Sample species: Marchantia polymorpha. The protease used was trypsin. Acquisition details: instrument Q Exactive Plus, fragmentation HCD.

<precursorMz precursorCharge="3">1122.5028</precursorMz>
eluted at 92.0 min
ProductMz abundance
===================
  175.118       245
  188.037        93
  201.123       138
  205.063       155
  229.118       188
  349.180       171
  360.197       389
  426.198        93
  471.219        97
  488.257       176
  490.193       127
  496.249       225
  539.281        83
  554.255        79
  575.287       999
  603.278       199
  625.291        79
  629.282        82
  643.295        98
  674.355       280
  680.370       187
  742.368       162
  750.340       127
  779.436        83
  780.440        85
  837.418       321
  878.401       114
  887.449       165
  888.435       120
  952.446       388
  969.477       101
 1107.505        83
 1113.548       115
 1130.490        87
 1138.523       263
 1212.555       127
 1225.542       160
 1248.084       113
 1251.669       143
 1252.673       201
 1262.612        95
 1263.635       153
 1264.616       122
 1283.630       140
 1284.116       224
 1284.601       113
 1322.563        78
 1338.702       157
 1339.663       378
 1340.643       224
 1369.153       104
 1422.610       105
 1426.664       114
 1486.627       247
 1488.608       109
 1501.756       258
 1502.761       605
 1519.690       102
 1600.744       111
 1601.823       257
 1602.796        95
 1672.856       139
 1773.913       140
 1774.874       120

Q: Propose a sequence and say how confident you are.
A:
- GM[Oxidation]VDALFQGATGMGTQNAIM[Oxidation]NSWDYVSQGQR 0.95

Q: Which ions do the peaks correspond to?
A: y1+ (175.118); b2+ (205.063); y3+ (360.197); b5-CH4SO+ (426.198); y4+ (488.257); b5+ (490.193); b6-CH4SO+ (539.281); y5+ (575.287); b6+ (603.278); y6+ (674.355); b7+ (750.340); y7+ (837.418); b8+ (878.401); y8+ (952.446); b11+ (1107.505); y9+ (1138.523); y10+ (1225.542); y11-NH3+ (1322.563); y12+ (1486.627)

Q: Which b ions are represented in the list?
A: b2, b5, b6, b7, b8 and b11.

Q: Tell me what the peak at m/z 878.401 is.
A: m/z 878.401 is b8+: the first 8 residues (GMVDALFQ), charge 1+.

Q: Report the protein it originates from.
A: Ribulose bisphosphate carboxylase/oxygenase activase, chloroplastic (AXG93_3242s1460, A0A176WIP6), residues 90 to 120 (other genes whose proteins hold it: 1).